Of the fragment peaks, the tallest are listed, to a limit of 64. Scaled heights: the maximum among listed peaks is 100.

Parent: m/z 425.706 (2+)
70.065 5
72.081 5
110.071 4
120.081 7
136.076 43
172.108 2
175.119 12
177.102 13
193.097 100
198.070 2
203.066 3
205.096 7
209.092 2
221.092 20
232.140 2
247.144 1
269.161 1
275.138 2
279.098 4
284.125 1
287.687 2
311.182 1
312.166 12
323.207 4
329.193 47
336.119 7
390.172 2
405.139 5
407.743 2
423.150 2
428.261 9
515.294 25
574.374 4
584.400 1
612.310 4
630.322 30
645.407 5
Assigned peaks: 175.119 (y1), 232.140 (y2), 329.193 (y3), 428.261 (y4), 515.294 (y5), 630.322 (y6), 221.092 (b2), 336.119 (b3), 423.150 (b4), 311.182 (y3-H2O), 312.166 (y3-NH3), 612.310 (y6-H2O), 405.139 (b4-H2O), 193.097 (a2), 203.066 (int DS), 279.098 (int YD), 70.065 (immonium P), 72.081 (immonium V), 136.076 (immonium Y)
Top candidate: GYDSVPGR
Posterior probability: 99%
Modifications: none
Formula: C36H55N11O13
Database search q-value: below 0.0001
Taxon: Pseudomonas aeruginosa
Measured neutral mass: 849.397 Da

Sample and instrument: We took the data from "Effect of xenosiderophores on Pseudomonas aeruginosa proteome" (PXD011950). The origin of the sample is Pseudomonas aeruginosa PAO1. The sample: strain: PAO1; material: cell lysate; medium: iron-starvation medium. Peptides were generated by digestion with trypsin. Spectra from Q Exactive.